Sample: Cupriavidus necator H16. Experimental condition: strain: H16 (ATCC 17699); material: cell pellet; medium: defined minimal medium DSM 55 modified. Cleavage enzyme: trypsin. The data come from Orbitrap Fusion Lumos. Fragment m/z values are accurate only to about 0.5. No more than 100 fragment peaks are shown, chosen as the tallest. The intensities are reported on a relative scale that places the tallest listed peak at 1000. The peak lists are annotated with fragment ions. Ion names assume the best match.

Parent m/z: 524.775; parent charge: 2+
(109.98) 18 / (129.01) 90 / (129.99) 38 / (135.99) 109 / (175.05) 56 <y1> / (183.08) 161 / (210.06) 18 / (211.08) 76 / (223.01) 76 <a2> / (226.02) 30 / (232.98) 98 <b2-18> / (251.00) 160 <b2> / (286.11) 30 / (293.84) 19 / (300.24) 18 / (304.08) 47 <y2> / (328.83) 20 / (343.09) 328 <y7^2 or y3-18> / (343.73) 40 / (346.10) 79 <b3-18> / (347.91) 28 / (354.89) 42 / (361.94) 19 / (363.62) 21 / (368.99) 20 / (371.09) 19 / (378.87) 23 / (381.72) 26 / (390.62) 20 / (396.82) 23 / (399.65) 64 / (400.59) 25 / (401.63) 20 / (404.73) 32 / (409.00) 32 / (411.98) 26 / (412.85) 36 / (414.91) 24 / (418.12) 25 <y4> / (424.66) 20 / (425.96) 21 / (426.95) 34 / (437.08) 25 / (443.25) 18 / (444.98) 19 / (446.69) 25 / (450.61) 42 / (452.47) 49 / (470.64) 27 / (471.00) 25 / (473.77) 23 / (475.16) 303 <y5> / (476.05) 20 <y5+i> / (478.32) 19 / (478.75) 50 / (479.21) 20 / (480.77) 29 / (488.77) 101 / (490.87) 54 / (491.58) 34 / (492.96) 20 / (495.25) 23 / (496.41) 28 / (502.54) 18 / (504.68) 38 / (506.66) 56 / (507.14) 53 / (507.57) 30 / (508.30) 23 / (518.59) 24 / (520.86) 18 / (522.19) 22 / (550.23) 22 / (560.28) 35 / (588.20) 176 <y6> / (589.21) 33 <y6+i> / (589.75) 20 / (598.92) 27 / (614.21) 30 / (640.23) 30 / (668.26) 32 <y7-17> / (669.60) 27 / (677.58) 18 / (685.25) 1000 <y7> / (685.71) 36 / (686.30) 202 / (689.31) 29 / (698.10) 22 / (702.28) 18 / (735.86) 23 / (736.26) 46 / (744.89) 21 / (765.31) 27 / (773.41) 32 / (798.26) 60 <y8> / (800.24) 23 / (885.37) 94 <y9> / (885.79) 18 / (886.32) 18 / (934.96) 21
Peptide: YSLPLGGGER
Confidence: 0.99
Next best: nothing close
Molecular formula: C46H73N13O15 | Intensity explained: 47% | Residues the ladder does not order: none